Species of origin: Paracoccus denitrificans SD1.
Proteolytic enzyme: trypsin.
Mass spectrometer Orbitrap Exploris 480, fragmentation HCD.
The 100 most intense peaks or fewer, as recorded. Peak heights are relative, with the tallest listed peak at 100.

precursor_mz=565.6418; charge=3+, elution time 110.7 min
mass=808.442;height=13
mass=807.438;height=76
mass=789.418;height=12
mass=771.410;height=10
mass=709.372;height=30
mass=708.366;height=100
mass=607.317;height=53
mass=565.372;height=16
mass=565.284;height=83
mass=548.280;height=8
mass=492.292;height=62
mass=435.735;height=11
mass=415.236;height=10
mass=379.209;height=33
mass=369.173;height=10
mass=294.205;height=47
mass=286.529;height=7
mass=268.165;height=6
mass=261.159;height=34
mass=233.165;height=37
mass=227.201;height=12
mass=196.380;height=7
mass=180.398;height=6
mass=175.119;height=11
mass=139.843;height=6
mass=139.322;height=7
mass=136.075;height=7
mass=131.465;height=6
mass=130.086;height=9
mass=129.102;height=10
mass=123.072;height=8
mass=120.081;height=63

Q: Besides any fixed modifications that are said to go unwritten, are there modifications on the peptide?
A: No reportable modification.

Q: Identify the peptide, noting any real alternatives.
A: FLATLDQVVTDLGFR (prob. 0.99)

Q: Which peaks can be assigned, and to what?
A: imm(F) = 120.081 | y1 = 175.119 | a2 = 233.165 | b2 = 261.159 | y3 = 379.209 | b4-H2O = 415.236 | y4 = 492.292 | y5 = 607.317 | y6 = 708.366 | y6 iso1 = 709.372 | b7-H2O = 771.410 | b7 = 789.418 | y7 = 807.438 | y7 iso1 = 808.442

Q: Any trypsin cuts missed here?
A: Missed sites: 0.

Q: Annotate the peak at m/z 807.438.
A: The identity of the m/z 807.438 peak is y7: the last 7 residues (VTDLGFR), charge 1+.

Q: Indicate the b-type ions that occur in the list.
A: b2 and b7.